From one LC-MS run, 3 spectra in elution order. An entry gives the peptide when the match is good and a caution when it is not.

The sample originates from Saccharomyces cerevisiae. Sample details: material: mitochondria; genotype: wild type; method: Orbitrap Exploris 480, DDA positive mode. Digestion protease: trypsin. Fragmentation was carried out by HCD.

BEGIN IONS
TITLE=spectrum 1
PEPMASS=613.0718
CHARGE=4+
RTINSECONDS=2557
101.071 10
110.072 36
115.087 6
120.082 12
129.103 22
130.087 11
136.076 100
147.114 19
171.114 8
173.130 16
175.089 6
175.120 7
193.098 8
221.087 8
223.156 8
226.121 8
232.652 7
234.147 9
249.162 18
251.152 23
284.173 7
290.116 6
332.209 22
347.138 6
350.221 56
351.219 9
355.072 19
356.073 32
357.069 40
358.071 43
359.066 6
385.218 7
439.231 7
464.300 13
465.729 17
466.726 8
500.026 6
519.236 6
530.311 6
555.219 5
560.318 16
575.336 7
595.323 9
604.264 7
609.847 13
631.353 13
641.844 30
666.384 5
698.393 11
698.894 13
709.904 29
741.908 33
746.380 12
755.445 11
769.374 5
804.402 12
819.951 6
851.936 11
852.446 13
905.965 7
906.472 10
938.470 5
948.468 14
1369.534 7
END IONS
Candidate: HLVPQGN[Deamidated]GYSLYIRPTM[Oxidation]IGTSK
P(correct): 0.90
Calculated mass: 2448.2471 Da | Protein's organism: Saccharomyces cerevisiae
Identified fragments:
101.071 immonium Q
110.072 immonium H
129.103 y1-H2O
130.087 y1-NH3
136.076 immonium Y
147.114 y1
171.114 int(IG)
223.156 a2
226.121 int(PQ)
234.147 y2
251.152 b2
332.209 b3-H2O
350.221 b3
519.236 b10-NH3^2
530.311 int(YIRP)
560.318 y10^2
575.336 b5
609.847 y11-CH4SO^2
641.844 y11^2
698.393 y12^2
698.894 y12^2 isotope
709.904 y13-CH4SO^2
741.908 y13^2
804.402 b8
819.951 y15-CH4SO^2
851.936 y15^2
852.446 y15^2 isotope

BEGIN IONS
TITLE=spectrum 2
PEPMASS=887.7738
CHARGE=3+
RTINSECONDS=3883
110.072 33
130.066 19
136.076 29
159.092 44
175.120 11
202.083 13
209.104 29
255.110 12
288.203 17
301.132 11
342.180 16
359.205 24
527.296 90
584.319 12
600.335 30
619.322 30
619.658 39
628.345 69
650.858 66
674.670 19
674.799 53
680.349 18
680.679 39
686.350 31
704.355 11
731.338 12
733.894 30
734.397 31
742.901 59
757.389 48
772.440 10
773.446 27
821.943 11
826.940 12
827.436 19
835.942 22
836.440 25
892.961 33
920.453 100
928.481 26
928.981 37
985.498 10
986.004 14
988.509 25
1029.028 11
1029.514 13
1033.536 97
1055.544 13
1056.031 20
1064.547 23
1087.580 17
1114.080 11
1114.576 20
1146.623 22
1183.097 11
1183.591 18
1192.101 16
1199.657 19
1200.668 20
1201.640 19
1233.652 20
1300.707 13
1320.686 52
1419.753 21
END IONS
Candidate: ASHVDQTEHDLDILVTDQGLADLR
P(correct): 0.85
Calculated mass: 2660.3042 Da | Protein's organism: Saccharomyces cerevisiae
Identified fragments:
110.072 immonium H
175.120 y1
288.203 y2
674.799 b12^2
731.338 b13^2
772.440 y7
988.509 y9
1087.580 y10
1183.591 y21^2
1200.668 y11

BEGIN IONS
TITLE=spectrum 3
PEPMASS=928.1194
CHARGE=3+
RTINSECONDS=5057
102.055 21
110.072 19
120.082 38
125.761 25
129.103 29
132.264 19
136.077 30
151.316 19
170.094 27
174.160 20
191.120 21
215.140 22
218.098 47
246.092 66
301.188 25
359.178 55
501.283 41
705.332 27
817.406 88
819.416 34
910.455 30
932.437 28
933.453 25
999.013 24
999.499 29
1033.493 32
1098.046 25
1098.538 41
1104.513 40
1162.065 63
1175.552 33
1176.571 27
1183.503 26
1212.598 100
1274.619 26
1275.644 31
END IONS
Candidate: NMITGAAQMDGAIIVVAATDGQMPQTR with a sodium ion in place of a proton (+21.982 Da) (unlocalised)
P(correct): 0.40
Identified fragments:
215.140 int(IT)
218.098 a2
246.092 b2
359.178 b3
501.283 y4
817.406 y7
932.437 y8
1033.493 y9
1098.046 y21^2
1098.538 y21^2 isotope
1104.513 y10
1162.065 y23^2
1175.552 y11
1183.503 b12
1212.598 y24^2
1274.619 y12